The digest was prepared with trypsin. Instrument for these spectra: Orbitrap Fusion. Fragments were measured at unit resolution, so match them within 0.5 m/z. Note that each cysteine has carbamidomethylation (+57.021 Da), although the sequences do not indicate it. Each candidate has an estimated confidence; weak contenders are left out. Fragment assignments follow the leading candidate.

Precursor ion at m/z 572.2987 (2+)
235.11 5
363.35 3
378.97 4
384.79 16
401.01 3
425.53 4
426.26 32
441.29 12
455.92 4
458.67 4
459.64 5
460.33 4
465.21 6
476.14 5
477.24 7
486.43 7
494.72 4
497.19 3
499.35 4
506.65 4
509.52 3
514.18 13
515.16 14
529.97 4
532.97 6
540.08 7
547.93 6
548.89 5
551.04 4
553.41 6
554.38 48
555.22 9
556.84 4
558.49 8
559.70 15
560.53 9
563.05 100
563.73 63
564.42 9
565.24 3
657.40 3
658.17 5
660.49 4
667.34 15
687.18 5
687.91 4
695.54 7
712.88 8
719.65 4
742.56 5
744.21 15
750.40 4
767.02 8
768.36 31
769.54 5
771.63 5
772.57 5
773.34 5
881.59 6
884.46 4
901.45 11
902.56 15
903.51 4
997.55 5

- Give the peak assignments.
  426.26 y4 | 554.38 y5 | 667.34 y6 | 768.36 y7 | 384.79 y7^2 | 881.59 y8 | 441.29 y8^2 | 515.16 y9^2 | 477.24 b4 | 750.40 y7-H2O | 235.11 a2 | 884.46 a8 | 563.05 parent-H2O^2 | 555.22 y5+i | 769.54 y7+i

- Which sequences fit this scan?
  DFITLQGHGR
Reliability: near certain

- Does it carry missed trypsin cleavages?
  It has none.

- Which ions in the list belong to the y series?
  y4, y5, y6, y7, y8 and y9.